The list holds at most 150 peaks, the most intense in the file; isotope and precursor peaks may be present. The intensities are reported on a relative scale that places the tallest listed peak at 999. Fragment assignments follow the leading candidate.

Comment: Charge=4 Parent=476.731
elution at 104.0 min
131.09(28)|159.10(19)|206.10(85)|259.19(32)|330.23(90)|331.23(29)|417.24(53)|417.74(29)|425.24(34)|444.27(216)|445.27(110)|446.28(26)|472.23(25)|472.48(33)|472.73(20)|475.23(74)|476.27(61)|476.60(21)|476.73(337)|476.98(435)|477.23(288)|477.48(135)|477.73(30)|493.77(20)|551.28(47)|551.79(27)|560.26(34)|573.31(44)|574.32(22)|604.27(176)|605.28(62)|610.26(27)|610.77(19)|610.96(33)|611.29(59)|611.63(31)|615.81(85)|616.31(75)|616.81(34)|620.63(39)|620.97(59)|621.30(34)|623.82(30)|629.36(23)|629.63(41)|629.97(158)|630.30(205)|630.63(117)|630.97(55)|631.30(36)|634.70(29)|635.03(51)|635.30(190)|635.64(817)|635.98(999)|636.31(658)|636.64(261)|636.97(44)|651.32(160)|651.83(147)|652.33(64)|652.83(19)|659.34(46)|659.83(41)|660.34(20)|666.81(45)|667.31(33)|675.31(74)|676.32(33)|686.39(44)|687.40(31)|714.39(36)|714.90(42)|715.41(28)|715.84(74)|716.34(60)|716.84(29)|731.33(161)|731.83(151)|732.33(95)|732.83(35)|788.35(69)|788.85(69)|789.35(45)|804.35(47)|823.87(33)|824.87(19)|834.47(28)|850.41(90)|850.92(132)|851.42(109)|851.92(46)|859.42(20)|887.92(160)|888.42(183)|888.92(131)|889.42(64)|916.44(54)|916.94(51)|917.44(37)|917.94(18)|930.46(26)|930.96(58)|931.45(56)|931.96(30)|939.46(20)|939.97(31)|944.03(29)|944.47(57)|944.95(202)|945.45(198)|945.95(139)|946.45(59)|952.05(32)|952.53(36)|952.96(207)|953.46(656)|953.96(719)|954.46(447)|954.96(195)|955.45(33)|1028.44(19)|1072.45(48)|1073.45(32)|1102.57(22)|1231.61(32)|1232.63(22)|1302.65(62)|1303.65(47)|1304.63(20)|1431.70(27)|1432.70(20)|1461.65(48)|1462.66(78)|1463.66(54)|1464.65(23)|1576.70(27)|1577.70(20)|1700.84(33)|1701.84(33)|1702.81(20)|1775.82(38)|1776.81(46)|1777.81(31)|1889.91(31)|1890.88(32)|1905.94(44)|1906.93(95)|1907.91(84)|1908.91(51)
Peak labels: 131.09 [z1] | 206.10 [c2] | 259.19 [z2] | 330.23 [z3] | 331.23 [z3+H] | 417.24 [z7++] | 417.74 [z7++ M+1] | 444.27 [z4] | 445.27 [z4+H] | 446.28 [z4+H M+1] | 476.73 [precursor++++] | 476.98 [precursor++++ M+1] | 477.23 [precursor++++ M+2] | 477.48 [precursor++++ M+3] | 551.28 [z9++] | 551.79 [z9++ M+1] | 573.31 [z5] | 574.32 [z5+H] | 604.27 [c6] | 605.28 [c6 M+1] | 610.26 [c11++] | 610.96 [z16+++] | 635.30 [precursor+++] | 651.32 [z11++] | 651.83 [z11++ M+1] | 652.33 [z11++ M+2] | 652.83 [z11++ M+3] | 666.81 [c12++] | 667.31 [c12++ M+1] | 675.31 [c7] | 676.32 [c7 M+1] | 686.39 [z6] | 687.40 [z6+H] | 715.84 [z12++] | 716.34 [z12++ M+1] | 716.84 [z12++ M+2] | 731.33 [c13++] | 731.83 [c13++ M+1] | 732.33 [c13++ M+2] | 732.83 [c13++ M+3] | 788.35 [c14++] | 788.85 [c14++ M+1] | 789.35 [c14++ M+2] | 804.35 [c8] | 823.87 [c15++] | 834.47 [z7+H] | 850.41 [z15++] | 850.92 [z15++ M+1] | 851.42 [z15++ M+2] | 851.92 [z15++ M+3] | 887.92 [c16++] | 888.42 [c16++ M+1] | 888.92 [c16++ M+2] | 889.42 [c16++ M+3] | 1072.45 [c10] | 1073.45 [c10 M+1] | 1102.57 [z9+H] | 1231.61 [z10+H] | 1302.65 [z11+H] | 1303.65 [z11+H M+1] | 1461.65 [c13] | 1462.66 [c13 M+1] | 1463.66 [c13 M+2]
Shortlist:
  GMTPAEAEMHFLENAKK, probability 99%
Formula: C82H130N22O26S2
Intensity explained: 38%
Cleavages seen: 13 of 16
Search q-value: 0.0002
Precursor neutral mass: 1902.895 Da
Residues whose order the peaks leave open: T3-A5, M9-H10

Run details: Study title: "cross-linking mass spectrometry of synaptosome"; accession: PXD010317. Material from Mus musculus was analysed. Proteolysis was carried out with trypsin. The mass spectrometer used was LTQ Orbitrap Elite, with ETD as the fragmentation method.